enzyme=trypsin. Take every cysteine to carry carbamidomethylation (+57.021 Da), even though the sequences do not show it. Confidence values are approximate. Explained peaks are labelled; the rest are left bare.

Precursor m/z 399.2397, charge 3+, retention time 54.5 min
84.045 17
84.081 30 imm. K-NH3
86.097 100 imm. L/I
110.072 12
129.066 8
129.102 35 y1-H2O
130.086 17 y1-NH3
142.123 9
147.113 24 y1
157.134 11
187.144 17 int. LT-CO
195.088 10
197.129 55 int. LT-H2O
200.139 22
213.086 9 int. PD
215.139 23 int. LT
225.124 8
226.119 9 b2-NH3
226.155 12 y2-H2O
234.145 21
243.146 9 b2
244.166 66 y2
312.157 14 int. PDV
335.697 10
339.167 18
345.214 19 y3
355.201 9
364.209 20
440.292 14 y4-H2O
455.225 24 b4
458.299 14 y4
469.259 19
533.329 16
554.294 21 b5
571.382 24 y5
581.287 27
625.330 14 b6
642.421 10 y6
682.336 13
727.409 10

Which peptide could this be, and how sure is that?
NKPDVALLTPK 99%

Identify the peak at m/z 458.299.
The signal at m/z 458.299 is annotated y4: the last 4 residues (LTPK), charge 1+.

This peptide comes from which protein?
GDP-L-fucose synthase (fcl, A0ABD7CAX9, Helicobacter pylori), residues 25 to 35.

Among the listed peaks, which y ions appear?
y1, y2, y3, y4, y5 and y6.